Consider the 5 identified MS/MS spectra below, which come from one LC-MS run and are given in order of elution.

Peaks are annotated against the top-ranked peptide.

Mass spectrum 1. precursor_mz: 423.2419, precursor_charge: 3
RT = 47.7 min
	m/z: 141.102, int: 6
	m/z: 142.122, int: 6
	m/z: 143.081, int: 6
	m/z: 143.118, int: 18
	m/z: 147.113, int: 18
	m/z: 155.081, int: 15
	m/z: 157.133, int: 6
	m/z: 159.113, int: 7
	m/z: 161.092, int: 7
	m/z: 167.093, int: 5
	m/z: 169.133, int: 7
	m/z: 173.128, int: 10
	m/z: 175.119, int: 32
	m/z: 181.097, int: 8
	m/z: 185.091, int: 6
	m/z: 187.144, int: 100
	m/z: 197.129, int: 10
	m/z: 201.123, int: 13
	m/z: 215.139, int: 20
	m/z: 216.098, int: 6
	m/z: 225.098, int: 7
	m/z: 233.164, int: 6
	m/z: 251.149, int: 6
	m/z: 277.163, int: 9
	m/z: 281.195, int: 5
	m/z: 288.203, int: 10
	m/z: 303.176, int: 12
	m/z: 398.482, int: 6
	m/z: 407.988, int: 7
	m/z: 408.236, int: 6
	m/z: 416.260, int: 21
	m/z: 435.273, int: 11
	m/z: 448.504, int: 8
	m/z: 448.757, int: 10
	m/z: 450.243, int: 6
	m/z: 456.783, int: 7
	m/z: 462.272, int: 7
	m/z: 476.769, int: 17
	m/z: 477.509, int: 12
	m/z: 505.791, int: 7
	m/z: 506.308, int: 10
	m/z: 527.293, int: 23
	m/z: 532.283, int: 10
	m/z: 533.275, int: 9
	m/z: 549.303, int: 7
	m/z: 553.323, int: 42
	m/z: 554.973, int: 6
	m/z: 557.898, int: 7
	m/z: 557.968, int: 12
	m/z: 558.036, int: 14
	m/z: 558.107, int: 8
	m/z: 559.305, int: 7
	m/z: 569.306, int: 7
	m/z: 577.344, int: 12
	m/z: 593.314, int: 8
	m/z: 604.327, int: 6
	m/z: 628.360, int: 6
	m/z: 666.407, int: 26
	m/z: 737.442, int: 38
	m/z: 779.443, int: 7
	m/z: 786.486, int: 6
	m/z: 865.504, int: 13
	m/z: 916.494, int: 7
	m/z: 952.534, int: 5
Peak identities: 175.119 (y(1)); 187.144 (a(2)); 197.129 (b(2)-H2O); 215.139 (b(2)); 216.098 (internal SQ); 251.149 (internal LH); 277.163 (y(4)(2+)); 303.176 (y(2)); 416.260 (y(3)); 435.273 (internal ALHI); 450.243 (internal QALH); 476.769 (y(8)(2+)); 527.293 (y(9)(2+)); 553.323 (y(4)); 666.407 (y(5)); 737.442 (y(6)); 865.504 (y(7)); 952.534 (y(8))
Match: TLTSQALHIQR, probability 0.99

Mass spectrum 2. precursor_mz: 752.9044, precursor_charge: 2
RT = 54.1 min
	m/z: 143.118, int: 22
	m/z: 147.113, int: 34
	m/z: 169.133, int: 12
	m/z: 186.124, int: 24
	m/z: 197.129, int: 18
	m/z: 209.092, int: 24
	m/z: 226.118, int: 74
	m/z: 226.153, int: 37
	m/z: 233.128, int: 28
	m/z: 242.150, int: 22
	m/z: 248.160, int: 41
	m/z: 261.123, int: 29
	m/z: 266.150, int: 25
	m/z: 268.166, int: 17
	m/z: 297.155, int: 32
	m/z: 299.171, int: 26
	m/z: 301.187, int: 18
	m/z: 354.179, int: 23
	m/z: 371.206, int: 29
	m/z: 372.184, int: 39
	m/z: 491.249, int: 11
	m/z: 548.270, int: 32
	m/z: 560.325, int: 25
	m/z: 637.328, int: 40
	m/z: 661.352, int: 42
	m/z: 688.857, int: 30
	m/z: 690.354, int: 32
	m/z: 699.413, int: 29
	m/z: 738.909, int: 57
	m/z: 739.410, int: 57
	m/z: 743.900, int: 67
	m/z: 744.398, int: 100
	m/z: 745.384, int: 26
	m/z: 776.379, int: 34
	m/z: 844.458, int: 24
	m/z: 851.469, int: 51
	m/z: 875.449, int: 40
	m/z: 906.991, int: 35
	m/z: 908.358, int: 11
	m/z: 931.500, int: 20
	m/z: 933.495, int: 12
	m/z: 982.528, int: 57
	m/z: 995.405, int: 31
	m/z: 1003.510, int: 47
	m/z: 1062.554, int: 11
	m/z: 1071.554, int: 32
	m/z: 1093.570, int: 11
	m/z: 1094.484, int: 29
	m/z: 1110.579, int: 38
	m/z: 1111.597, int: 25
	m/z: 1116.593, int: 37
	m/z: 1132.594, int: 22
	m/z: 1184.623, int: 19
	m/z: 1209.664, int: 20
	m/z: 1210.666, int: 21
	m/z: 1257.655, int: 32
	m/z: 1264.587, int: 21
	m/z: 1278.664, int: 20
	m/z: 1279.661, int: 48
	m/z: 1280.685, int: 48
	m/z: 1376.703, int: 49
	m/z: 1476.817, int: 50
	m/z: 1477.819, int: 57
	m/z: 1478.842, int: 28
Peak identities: 147.113 (y(1)); 226.153 (b(2)); 248.160 (y(2)); 371.206 (b(3)-H2O); 491.249 (y(5)); 548.270 (y(6)); 661.352 (y(7)); 688.857 (y(13)(2+)); 743.900 (precursor-H2O(2+)); 744.398 (precursor-NH3(2+)); 776.379 (y(8)); 844.458 (b(7)); 875.449 (y(9)); 1003.510 (y(10)); 1110.579 (b(11)-H2O); 1111.597 (b(11)-NH3); 1116.593 (y(11)); 1257.655 (b(12)); 1279.661 (y(12)); 1376.703 (y(13))
Match: KPYIQVDIGGGQ(+0.98)TK, probability 0.99

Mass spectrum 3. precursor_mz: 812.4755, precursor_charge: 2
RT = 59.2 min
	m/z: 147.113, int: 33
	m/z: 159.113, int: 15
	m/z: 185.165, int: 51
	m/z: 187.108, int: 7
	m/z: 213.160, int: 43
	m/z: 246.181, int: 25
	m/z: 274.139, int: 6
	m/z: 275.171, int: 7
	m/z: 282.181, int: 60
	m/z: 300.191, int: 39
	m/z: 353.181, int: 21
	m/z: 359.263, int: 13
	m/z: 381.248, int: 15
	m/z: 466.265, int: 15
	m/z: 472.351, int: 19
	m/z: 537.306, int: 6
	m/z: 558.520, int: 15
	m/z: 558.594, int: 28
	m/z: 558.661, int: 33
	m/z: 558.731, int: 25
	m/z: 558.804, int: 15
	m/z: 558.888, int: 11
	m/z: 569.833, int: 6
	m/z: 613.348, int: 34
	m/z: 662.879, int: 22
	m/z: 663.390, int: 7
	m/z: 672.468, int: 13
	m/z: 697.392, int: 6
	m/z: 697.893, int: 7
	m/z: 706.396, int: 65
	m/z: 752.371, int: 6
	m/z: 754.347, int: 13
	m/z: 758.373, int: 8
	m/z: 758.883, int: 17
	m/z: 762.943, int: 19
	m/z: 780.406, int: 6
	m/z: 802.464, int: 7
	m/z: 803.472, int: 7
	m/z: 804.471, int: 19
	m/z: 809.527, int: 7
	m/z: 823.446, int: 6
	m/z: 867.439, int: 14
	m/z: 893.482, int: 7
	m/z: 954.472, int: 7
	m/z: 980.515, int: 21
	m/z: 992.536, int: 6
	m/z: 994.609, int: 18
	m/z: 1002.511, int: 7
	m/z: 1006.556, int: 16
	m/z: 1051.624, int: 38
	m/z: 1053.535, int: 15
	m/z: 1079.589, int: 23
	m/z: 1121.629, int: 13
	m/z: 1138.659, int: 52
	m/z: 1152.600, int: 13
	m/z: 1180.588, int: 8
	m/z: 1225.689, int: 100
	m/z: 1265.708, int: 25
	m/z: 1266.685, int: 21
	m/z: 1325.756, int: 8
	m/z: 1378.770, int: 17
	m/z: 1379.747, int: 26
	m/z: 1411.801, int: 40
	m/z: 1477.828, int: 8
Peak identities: 147.113 (y(1)); 159.113 (internal SV-CO); 185.165 (a(2)); 187.108 (internal SV); 213.160 (b(2)); 246.181 (y(2)); 274.139 (internal SVS); 282.181 (b(3)-H2O); 300.191 (b(3)); 359.263 (y(3)); 381.248 (b(4)-H2O); 472.351 (y(4)); 569.833 (y(11)(2+)); 613.348 (y(12)(2+)); 662.879 (y(13)(2+)); 672.468 (y(6)); 697.392 (y(14)-H2O(2+)); 697.893 (y(14)-NH3(2+)); 706.396 (y(14)(2+)); 762.943 (y(15)(2+)); 803.472 (precursor-H2O(2+)); 809.527 (y(7)); 994.609 (y(9)); 1051.624 (y(10)); 1053.535 (b(11)); 1121.629 (y(11)-NH3); 1138.659 (y(11)); 1152.600 (b(12)); 1225.689 (y(12)); 1378.770 (b(14)); 1411.801 (y(14)); 1477.828 (b(15))
Match: VLSVSSGGQHTVLLVK, probability 0.99

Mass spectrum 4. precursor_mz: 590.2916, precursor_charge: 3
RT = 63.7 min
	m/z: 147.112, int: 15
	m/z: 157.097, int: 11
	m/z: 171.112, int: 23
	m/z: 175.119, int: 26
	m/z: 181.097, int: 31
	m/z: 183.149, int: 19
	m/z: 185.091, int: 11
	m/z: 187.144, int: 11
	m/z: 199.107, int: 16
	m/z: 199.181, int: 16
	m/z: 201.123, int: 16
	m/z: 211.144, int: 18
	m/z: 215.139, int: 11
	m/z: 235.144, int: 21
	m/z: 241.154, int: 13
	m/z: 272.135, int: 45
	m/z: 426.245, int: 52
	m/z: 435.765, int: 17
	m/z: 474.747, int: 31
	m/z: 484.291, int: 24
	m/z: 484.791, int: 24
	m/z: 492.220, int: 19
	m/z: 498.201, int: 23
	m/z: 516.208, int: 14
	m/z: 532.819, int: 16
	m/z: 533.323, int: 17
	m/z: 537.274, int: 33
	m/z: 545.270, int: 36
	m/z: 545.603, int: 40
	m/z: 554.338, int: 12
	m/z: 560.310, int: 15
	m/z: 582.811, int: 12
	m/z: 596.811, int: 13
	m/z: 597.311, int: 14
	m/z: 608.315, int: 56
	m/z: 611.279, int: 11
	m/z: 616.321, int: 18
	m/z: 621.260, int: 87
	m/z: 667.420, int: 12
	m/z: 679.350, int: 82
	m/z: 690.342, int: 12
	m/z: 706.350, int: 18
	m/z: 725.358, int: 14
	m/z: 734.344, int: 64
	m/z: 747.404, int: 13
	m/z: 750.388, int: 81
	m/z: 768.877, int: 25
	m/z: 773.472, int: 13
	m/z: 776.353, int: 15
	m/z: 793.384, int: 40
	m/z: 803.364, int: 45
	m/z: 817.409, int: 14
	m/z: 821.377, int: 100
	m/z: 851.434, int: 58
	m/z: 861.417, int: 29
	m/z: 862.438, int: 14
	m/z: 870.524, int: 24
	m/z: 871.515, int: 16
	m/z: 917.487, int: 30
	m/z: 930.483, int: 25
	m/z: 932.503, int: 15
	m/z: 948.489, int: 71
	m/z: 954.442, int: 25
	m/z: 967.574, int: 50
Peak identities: 157.097 (internal SP-CO); 171.112 (internal PT-CO); 175.119 (y(1)); 181.097 (internal PT-H2O); 185.091 (internal SP); 199.107 (internal PT); 201.123 (internal LS); 272.135 (b(2)); 474.747 (y(9)(2+)); 492.220 (b(4)); 537.274 (y(4)); 608.315 (y(5)); 621.260 (b(5)); 679.350 (y(6)); 706.350 (a(6)); 734.344 (b(6)); 750.388 (y(7)); 793.384 (a(7)); 803.364 (b(7)-H2O); 821.377 (b(7)); 851.434 (y(8)); 930.483 (y(9)-H2O); 948.489 (y(9))
Match: RN(+0.98)GYELSPTAAANFTR, probability 0.99

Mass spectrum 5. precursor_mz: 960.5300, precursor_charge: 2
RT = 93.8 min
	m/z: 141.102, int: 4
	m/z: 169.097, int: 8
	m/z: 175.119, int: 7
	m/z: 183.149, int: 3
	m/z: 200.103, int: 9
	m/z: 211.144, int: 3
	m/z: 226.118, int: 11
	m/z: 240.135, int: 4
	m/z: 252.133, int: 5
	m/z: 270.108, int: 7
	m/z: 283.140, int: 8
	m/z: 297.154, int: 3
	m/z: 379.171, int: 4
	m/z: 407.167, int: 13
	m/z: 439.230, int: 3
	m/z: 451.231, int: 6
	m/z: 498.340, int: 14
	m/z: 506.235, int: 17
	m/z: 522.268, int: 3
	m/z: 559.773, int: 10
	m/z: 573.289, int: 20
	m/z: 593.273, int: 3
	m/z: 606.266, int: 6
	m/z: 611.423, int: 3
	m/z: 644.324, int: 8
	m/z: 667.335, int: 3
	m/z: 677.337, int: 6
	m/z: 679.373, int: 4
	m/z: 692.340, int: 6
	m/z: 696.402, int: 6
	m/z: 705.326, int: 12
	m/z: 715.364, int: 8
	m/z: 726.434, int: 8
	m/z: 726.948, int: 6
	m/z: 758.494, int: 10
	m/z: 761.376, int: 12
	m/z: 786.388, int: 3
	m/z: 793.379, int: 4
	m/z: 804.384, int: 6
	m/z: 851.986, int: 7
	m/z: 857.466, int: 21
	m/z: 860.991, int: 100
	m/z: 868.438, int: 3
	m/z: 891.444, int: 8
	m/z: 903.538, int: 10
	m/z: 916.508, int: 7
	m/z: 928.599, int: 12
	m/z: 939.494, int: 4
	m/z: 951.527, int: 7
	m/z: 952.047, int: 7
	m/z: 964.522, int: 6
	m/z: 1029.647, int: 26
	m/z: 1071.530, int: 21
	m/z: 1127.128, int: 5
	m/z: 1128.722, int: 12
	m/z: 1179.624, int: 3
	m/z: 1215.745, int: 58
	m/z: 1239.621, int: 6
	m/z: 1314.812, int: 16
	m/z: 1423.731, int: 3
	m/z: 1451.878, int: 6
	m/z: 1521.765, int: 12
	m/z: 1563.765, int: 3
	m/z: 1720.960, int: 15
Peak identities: 175.119 (y(1)); 183.149 (internal LP-CO); 200.103 (b(2)); 211.144 (internal LP); 226.118 (internal QP); 270.108 (internal PGD); 283.140 (internal QPG); 297.154 (b(3)); 407.167 (internal PGDH); 498.340 (y(4)); 506.235 (internal PGDHV); 573.289 (b(12)-NH3(2+)); 606.266 (b(6)); 611.423 (y(5)); 677.337 (a(7)); 705.326 (b(7)); 726.434 (y(13)(2+)); 758.494 (y(6)); 851.986 (y(16)-H2O(2+)); 860.991 (y(16)(2+)); 891.444 (b(9)); 916.508 (y(17)-NH3(2+)); 928.599 (y(8)); 951.527 (precursor-H2O(2+)); 1029.647 (y(9)); 1128.722 (y(10)); 1215.745 (y(11)); 1314.812 (y(12)); 1451.878 (y(13)); 1720.960 (y(16))
Match: AQPGDHVSVTGIFLPILR, probability 0.90

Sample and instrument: Sample species: Homo sapiens. Sample conditions: strain: NB4; material: cells; medium: RPMI-1640; method: label-free nanoLC-MS/MS, Q Exactive, Top10 HCD. Fragmentation was done with HCD.